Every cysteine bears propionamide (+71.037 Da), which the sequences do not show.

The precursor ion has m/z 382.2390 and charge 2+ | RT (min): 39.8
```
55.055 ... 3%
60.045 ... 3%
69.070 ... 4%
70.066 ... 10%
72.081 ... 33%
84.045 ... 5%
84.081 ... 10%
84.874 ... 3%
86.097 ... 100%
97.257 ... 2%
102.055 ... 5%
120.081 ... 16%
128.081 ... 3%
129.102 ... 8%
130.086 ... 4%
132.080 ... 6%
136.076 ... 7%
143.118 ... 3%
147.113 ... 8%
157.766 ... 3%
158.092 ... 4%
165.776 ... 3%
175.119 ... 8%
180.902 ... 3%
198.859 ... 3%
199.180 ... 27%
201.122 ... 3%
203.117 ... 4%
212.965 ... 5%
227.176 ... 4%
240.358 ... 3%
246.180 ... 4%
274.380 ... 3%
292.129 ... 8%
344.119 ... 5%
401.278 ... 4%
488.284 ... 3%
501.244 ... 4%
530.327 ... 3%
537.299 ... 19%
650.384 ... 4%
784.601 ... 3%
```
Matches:
* IISGFVK, probability 0.85
* anything else, probability 0.15
Calculated monoisotopic mass: 762.4640 Da | Matched intensity: 69% | Backbone bonds with an ion: 4 of 6 | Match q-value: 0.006 | Observed mass: 762.463 Da
What each peak is: 60.045 -> imm S, 72.081 -> imm V, 84.081 -> imm K-NH3, 86.097 -> imm L/I, 120.081 -> imm F, 129.102 -> y1-H2O+, 130.086 -> y1-NH3+, 147.113 -> y1+, 199.180 -> a2+, 201.122 -> internal IS, 227.176 -> b2+, 246.180 -> y2+, 292.129 -> internal SGF, 537.299 -> y5+, 650.384 -> y6+

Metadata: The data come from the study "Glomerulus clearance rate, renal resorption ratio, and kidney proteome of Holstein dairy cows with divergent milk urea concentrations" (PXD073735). This sample is of Bos taurus origin. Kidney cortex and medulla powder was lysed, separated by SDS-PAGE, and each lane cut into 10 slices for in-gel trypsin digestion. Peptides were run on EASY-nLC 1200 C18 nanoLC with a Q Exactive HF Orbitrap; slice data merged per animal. Sample details: strain: German Holstein; material: kidney cortex and medulla; medium: total mixed ration, 15% crude protein. Digestion of the proteins employed trypsin. Instrument for these spectra: Q Exactive HF.